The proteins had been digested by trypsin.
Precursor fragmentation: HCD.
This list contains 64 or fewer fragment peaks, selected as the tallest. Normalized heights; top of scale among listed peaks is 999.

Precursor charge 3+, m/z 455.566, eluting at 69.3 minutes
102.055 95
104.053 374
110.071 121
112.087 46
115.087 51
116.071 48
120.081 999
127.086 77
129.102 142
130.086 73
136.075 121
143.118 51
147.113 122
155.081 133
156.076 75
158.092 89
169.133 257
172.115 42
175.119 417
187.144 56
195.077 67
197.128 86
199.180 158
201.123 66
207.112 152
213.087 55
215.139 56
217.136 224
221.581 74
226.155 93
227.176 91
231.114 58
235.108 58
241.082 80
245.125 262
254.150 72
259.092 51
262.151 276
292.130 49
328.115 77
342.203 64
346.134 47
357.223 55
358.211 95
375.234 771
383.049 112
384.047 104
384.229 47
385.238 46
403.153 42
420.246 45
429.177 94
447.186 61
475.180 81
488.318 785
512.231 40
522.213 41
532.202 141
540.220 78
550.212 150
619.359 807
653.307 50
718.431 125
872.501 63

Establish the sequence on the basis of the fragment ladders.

Precursor record: m/z 455.566 | charge 3+ | neutral mass 1363.676 Da.

The y ions, taken from the C-terminus, build up from water plus a proton (19.018):
y1 175.119: +156.101 = R
y2 262.151: +87.032 = S
y3 375.234: +113.083 = L/I
y4 488.318: +113.084 = L/I
y5 619.359: +131.041 = M
y6 718.431: +99.072 = V
y8 872.501: +154.070 = a mass that would fit G + P
From the last y ion up to MH+: 492.18 = a gap (residues unknown)

b ladder (N-terminus first), start = proton (1.007):
b2 259.092: +258.085 = maybe E + E
b? 550.212: +291.120 = a mass that would fit Q + Y

From b 259.092, y 872.501 and the neutral mass: 234.10 = a mass that would fit A + Y, or F + S, or H + P
From b 550.212, y 872.501 and the neutral mass: 57.02 = G
From b 550.212, y 718.431 and the neutral mass: 97.05 = P

Result: {258.085}{234.10}GPVMLLSR, incomplete where a mass is shown. Mass does not tell L from I, so L stands for either.

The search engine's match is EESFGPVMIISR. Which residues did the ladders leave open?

258.085: EE, 258.085 by calculation
234.10: SF, 234.100 by calculation
The peptide's calculated mass is 1363.681 Da.

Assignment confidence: 99%
Fragment annotation:
  102.055 a1
  104.053 imm M
  112.087 imm R-NH3
  120.081 imm F
  127.086 int GP-CO
  155.081 int GP
  158.092 y1-NH3
  169.133 int PV-CO
  175.119 y1
  197.128 int PV
  199.180 int II-CO
  201.123 int IS
  207.112 int SF-CO
  227.176 int II
  231.114 int VM
  235.108 int SF
  241.082 b2-H2O
  245.125 y2-NH3
  254.150 int GPV
  259.092 b2
  262.151 y2
  292.130 int SFG
  328.115 b3-H2O
  357.223 y3-H2O
  358.211 y3-NH3
  375.234 y3
  475.180 b4-H2O
  488.318 y4
  532.202 b5-H2O
  550.212 b5
  619.359 y5
  718.431 y6
  872.501 y8